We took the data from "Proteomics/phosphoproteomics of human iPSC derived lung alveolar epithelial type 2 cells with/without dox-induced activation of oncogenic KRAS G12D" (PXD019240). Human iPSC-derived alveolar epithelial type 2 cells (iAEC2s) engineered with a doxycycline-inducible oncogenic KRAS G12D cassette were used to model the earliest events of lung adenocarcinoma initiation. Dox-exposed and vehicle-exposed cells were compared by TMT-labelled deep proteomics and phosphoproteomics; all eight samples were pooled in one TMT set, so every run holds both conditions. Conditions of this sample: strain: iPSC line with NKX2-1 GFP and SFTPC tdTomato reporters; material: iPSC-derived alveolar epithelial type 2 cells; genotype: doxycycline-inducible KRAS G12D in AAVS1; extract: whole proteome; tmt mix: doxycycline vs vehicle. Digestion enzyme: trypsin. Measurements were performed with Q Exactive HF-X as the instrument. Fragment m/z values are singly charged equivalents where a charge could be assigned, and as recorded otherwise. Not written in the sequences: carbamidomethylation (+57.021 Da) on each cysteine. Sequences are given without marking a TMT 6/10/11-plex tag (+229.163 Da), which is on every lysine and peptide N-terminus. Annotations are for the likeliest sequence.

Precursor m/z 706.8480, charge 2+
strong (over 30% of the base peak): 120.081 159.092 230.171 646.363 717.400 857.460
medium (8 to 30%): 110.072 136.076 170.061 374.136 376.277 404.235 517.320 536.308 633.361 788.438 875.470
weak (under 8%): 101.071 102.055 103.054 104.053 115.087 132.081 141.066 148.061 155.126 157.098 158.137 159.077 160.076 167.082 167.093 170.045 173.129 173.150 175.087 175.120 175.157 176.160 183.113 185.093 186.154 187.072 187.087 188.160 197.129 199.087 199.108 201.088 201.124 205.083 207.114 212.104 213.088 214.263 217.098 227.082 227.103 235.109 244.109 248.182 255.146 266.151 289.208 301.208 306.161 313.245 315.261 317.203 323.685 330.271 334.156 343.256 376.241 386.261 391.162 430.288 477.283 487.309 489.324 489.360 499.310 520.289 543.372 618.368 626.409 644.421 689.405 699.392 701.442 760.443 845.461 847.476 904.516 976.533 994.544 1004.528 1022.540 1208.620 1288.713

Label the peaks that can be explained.
y1 148.061
y2 205.083
y3 391.162
b1 317.203
b2 404.235
b3 517.320
b4 646.363
b5 717.400
b6 788.438
b7 875.470
b8 1022.540
b9 1208.620
y2-H2O 187.072
b3-H2O 499.310
b5-H2O 699.392
b7-H2O 857.460
b8-H2O 1004.528
a1 289.208
a2 376.241
a3 489.324
a4 618.368
a5 689.405
a6 760.443
a7 847.476
a8 994.544
int. AS-H2O 141.066
int. AS 159.077
int. SL-CO 173.129
int. SL-H2O 183.113
int. EA 201.088
int. SL 201.124
int. SF-CO 207.114
int. SF-H2O 217.098
int. SF 235.109
int. WG 244.109
int. FW-CO 306.161
int. FW 334.156
imm(E) 102.055
imm(F) 120.081
imm(W) 159.092
cleaved tag 230.171

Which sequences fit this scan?
SSLEAASFWGE
Est. probability: 99%